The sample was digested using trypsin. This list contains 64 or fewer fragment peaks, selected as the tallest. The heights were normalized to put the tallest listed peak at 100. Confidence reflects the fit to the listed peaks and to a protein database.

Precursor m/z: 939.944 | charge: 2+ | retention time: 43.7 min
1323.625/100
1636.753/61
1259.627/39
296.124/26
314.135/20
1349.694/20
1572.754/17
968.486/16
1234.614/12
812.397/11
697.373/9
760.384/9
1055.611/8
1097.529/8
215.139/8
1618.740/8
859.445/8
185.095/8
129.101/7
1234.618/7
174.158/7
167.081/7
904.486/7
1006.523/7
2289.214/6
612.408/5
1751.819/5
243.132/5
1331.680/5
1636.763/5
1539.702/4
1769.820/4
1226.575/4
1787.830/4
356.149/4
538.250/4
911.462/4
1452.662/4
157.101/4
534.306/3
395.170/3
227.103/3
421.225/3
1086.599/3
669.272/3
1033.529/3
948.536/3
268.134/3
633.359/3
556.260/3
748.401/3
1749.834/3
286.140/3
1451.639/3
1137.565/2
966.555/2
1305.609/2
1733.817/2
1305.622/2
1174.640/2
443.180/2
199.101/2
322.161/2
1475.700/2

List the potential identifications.
ELPSEPEEGVDYLVM(+15.99)R (firm, 99%)

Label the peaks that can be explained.
y3 421.225
y4 534.306
y5 697.373
y6 812.397
y7 911.462
y8 968.486
y9 1097.529
y10 1226.575
y11 1323.625
y12 1452.662
y13 1539.702
y14 1636.753
y15 1749.834
b2 243.132
b5 556.260
y6-CH4SO 748.401
y8-CH4SO 904.486
y9-CH4SO 1033.529
y11-CH4SO 1259.627
y11-H2O 1305.609
y13-CH4SO 1475.700
y14-CH4SO 1572.754
y14-H2O 1618.740
b5-H2O 538.250
a2 215.139
int EP 227.103
int EGV 286.140
int PSE-H2O 296.124
int PSE 314.135
int SEPE 443.180
int PSEPEE 669.272

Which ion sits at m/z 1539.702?
m/z 1539.702 represents y13, namely the last 13 residues (SEPEEGVDYLVMR), charge 1+.

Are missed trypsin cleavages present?
Zero missed sites.

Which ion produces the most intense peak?
m/z 1323.625 corresponds to y11, i.e. the last 11 residues (PEEGVDYLVMR), charge 1+.